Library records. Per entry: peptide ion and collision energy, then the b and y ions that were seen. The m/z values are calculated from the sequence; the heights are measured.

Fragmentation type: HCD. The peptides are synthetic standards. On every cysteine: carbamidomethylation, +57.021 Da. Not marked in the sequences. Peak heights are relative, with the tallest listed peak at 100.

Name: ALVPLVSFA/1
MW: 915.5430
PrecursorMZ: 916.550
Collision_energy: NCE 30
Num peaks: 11
185.1284 23 b2
237.1234 16 y2
284.1969 24 b3
324.1554 8 y3
381.2496 43 b4
423.2238 13 y4
494.3337 57 b5
593.4021 18 b6
633.3607 100 y6
680.4341 3 b7
732.4291 6 y7

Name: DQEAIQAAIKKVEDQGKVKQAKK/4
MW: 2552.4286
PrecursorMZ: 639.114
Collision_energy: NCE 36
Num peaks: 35
147.1128 28 y1
244.0928 100 b2
275.2078 10 y2
346.2449 8 y3
373.1354 26 b3
415.2845 2 y7++
443.7953 3 y8++
444.1725 9 b4
474.3035 7 y4
507.8246 14 y9++
538.6614 3 y14+++
565.3380 6 y10++
576.3561 1 y15+++
600.0352 4 y16+++
602.3984 9 y5
623.7142 11 y17+++
629.8593 5 y11++
666.4004 20 y18+++
679.3936 12 y12++
701.4669 8 y6
704.0951 20 y19+++
727.7741 24 y20+++
743.4410 13 y13++
770.7883 22 y21+++
807.4885 13 y14++
829.5618 2 y7
864.0305 8 y15++
886.5833 5 y8
899.5491 12 y16++
935.0676 20 y17++
999.0969 12 y18++
1014.6418 3 y9
1055.6389 2 y19++
1129.6688 3 y10
1258.7114 2 y11

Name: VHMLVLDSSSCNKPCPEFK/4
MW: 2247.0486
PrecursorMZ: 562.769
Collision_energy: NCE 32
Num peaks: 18
147.1128 35 y1
237.1346 37 b2
294.1812 26 y2
368.1751 49 b3
481.2592 71 b4
520.2766 32 y4
580.3276 100 b5
590.2679 24 y9++
633.7839 66 y10++
677.2999 37 y11++
680.3073 25 y5
693.4116 18 b6
720.8159 46 y12++
777.3600 62 y6
778.3294 57 y13++
808.4386 17 b7
905.4550 12 y7
1019.4979 11 y8

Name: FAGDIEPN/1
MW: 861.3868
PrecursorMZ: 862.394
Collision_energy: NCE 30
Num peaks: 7
133.0608 22 y1
219.1128 13 b2
230.1135 100 y2
359.1561 11 y3
391.1612 53 b4
504.2453 16 b5
633.2878 19 b6

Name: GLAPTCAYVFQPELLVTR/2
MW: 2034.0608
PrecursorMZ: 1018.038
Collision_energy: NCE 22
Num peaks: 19
171.1128 5 b2
175.1190 2 y1
242.1499 5 b3
276.1666 7 y2
375.2350 7 y3
488.3191 7 y4
600.2810 7 b6
671.3181 14 b7
827.4985 43 y7
834.3815 11 b8
897.4664 100 y15++
932.9849 25 y16++
955.5571 18 y8
1080.5183 7 b10
1102.6255 27 y9
1201.6940 14 y10
1208.5769 11 b11
1364.7573 11 y11
1435.7944 5 y12

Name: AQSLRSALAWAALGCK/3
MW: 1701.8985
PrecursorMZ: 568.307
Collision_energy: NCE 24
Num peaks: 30
147.1128 10 y1
200.1030 25 b2
287.1350 2 b3
307.1435 5 y2
310.1653 5 y6++
357.6983 8 b7++
364.1649 40 y3
403.2049 35 y7++
414.2403 18 b8++
438.7234 10 y8++
449.7589 25 b9++
477.2490 40 y4
495.2655 2 y9++
542.7985 38 b10++
548.2861 100 y5
556.3202 8 b5
578.3171 43 b11++
613.8356 18 b12++
619.3232 98 y6
652.3506 5 y12++
670.3777 8 b13++
714.3893 18 b7
752.4086 92 y14++
805.4025 52 y7
816.4379 5 y15++
827.4734 27 b8
876.4396 22 y8
898.5105 75 b9
989.5237 2 y9
1084.5898 10 b10

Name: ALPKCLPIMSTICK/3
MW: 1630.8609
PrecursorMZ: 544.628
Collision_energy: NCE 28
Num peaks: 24
147.1128 6 y1
185.1284 32 b2
282.1812 1 b3
304.6573 2 y5++
307.1435 24 y2
342.1991 10 b6++
370.1775 8 y6++
390.7255 43 b7++
420.2275 11 y3
447.2675 2 b8++
475.2459 17 y8++
512.7877 2 b9++
521.2752 16 y4
570.3068 8 b5
608.3073 73 y5
683.3909 68 b6
724.3771 78 y12++
739.3477 100 y6
780.4437 3 b7
852.4318 12 y7
893.5277 21 b8
949.4846 20 y8
1062.5686 3 y9
1222.5992 6 y10

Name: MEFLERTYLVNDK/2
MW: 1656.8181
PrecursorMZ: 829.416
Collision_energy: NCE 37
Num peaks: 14
147.1128 84 y1
261.0904 100 b2
262.1397 99 y2
376.1827 71 y3
408.1588 28 b3
475.2511 25 y4
806.3865 19 b6
907.4342 26 b7
1070.4976 55 b8
1137.5898 19 y9
1183.5817 67 b9
1282.6500 18 b10
1396.6930 13 b11
1511.7198 17 b12

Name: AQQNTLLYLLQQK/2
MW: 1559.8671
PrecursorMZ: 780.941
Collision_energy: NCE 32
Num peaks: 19
147.1128 10 y1
200.1030 74 b2
275.1714 27 y2
328.1616 21 b3
403.2299 35 y3
442.2045 7 b4
516.3140 61 y4
543.2521 10 b5
629.3981 57 y5
656.3362 6 b6
769.4203 4 b7
792.4614 100 y6
905.5455 86 y7
932.4836 3 b8
1018.6295 45 y8
1045.5676 2 b9
1119.6772 32 y9
1233.7201 40 y10
1361.7787 28 y11

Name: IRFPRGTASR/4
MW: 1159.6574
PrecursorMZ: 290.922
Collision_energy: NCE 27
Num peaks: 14
131.5791 2 y2++
175.1190 34 y1
262.1510 100 y2
270.1924 25 b2
324.1828 5 y6++
333.1881 19 y3
335.7110 14 b5++
349.8651 22 y9+++
372.7092 33 y7++
414.7456 26 b7++
417.2609 6 b3
446.2434 8 y8++
450.2641 4 b8++
491.2572 4 y5

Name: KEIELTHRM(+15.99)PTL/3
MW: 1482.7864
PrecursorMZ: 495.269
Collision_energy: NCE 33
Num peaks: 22
132.1019 26 y1
233.1496 8 y2
258.1448 10 b2
330.2024 15 y3
371.2289 6 b3
385.7025 13 y6++
436.2263 10 y7++
477.2378 5 y4
492.7684 9 y8++
500.2715 14 b4
504.2853 9 b8++
557.2897 33 y9++
577.8030 9 b9++
613.8317 100 y10++
633.3389 16 y5
676.8532 6 b11++
678.3530 43 y11++
714.4033 3 b6
770.3978 13 y6
871.4454 9 y7
984.5295 3 y8
1113.5721 2 y9

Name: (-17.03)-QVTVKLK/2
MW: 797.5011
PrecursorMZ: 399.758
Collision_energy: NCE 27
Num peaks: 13
147.1128 42 y1
211.1077 13 b2
244.1838 2 y4++
260.1969 39 y2
294.7076 100 y5++
312.1554 38 b3
344.2418 6 y6++
388.2918 95 y3
411.2238 15 b4
487.3603 40 y4
539.3188 3 b5
588.4079 51 y5
652.4028 18 b6